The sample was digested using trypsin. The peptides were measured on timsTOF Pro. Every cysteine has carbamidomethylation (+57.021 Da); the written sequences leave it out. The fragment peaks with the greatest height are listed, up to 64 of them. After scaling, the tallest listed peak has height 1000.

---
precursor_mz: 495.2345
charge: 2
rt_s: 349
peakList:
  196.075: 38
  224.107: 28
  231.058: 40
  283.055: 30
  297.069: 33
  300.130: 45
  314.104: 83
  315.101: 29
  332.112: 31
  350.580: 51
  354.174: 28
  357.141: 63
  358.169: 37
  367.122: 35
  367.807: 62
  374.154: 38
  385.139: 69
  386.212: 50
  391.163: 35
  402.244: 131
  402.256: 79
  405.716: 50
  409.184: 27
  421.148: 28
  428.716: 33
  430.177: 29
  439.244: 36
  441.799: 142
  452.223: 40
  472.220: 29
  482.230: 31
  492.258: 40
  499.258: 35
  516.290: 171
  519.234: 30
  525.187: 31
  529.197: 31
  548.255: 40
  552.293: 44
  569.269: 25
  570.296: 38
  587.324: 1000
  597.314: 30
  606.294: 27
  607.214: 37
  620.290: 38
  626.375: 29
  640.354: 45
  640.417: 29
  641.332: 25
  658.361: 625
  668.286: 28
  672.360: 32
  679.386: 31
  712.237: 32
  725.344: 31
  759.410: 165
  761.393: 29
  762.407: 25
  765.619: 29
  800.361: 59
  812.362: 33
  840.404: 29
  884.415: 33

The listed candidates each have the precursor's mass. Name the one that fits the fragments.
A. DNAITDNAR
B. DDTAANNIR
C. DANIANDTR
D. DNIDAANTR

DDTAANNIR (B). Count of matched b and y ions: 0 for A, 7 for B, 0 for C and 0 for D.

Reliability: almost certain, 99%
Peak assignments:
- y3, 402.244
- y4, 516.290
- y5, 587.324
- y6, 658.361
- y7, 759.410
- b2, 231.058
- b3, 332.112
- y4-NH3, 499.258
- y5-NH3, 570.296
- y6-NH3, 641.332
- y8-H2O++, 428.716
- b4-H2O, 385.139
- int. ANN, 300.130
- int. TAAN, 358.169